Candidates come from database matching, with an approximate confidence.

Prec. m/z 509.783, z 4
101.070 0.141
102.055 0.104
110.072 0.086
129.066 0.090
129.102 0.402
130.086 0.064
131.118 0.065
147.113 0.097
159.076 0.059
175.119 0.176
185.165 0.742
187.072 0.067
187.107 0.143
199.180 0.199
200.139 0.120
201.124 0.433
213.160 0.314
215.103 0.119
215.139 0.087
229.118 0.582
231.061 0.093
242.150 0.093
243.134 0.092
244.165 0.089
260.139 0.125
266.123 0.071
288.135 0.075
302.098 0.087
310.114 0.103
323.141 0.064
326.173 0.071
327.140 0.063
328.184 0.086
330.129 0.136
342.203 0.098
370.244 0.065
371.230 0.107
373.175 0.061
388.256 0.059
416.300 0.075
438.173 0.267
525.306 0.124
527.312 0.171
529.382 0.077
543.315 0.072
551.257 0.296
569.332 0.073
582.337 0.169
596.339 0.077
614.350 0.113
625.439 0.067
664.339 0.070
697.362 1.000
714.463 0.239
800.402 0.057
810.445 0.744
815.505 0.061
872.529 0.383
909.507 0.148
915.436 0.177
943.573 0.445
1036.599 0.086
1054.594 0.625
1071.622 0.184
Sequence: AKIETAADDVLVIN(+0.98)GHQIK, probability 99%
PTMs: deamidation on N14; Elemental formula: C89H150N24O30
Fragment ions:
mz,ion
101.07,imm Q
102.06,imm E
110.07,imm H
129.10,y_1-H2O
130.09,y_1-NH3
147.11,y_1
200.14,b_2
302.10,int ADD
310.11,int N(+0.98)GH
328.18,int DVL
330.13,int DDV
370.24,y_3-H2O
371.23,y_3-NH3
388.26,y_3
438.17,int N(+0.98)GHQ
525.31,y_4
543.32,b_5
582.34,y_5
596.34,b_6-H2O
614.35,b_6
697.36,y_6
800.40,b_8
810.45,y_7
909.51,y_8
915.44,b_9

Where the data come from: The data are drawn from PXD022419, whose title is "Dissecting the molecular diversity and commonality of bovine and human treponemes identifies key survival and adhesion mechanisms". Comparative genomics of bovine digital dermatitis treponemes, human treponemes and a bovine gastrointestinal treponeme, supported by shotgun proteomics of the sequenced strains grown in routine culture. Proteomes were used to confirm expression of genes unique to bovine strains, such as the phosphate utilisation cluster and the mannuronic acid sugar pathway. The sample: material: cell pellet. For digestion, trypsin was used. Tandem mass spectra were obtained on Q Exactive.